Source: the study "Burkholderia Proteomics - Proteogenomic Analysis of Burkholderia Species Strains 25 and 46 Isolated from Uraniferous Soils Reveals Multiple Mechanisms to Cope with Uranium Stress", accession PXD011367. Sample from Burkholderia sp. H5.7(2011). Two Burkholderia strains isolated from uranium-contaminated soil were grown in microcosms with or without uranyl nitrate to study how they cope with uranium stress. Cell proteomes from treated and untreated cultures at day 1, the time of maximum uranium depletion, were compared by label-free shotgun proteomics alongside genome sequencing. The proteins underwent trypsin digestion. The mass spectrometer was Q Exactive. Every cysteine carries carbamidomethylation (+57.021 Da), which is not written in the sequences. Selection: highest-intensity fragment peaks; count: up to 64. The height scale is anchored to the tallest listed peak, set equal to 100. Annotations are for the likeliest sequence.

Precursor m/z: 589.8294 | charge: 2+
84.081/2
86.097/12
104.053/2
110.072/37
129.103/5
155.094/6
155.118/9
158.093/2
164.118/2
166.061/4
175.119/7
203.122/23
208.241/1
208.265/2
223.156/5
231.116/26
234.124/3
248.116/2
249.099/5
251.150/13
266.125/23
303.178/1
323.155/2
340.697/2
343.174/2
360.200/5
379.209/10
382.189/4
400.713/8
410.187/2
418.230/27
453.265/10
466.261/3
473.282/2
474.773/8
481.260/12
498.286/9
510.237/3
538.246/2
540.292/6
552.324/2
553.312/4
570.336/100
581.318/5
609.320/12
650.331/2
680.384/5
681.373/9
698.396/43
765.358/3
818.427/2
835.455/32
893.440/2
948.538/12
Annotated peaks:
| m/z | ion |
|---|---|
| 570.34 | y6 |
| 698.40 | y7 |
| 110.07 | immonium H |
| 835.46 | y8 |
| 418.23 | y8++ |
| 231.12 | b2 |
| 266.13 | HQ internal |
| 203.12 | a2 |
| 251.15 | IH internal |
| 481.26 | b4 |
| 86.10 | immonium L/I |
| 609.32 | b5 |
| 948.54 | y9 |
| 453.27 | a4 |
| 379.21 | IHQ internal |
| 681.37 | y7-NH3 |
| 474.77 | y9++ |
| 175.12 | y1 |
| 540.29 | y10++ |
| 581.32 | prec-NH3++ |
| 223.16 | IH-CO internal |
| 360.20 | y4 |
| 553.31 | y6-NH3 |
| 382.19 | MIH internal |
| 466.26 | y9-NH3++ |
| 473.28 | y5 |
| 343.17 | y4-NH3 |
| 818.43 | y8-NH3 |
| 104.05 | immonium M |
| 158.09 | y1-NH3 |
| 303.18 | y3 |
Rank 1: VMIHQPLGGAR
Estimated confidence: high
Theoretical neutral mass: 1177.6390 Da | Explained intensity: 84% | Order taken from the database: G9-A10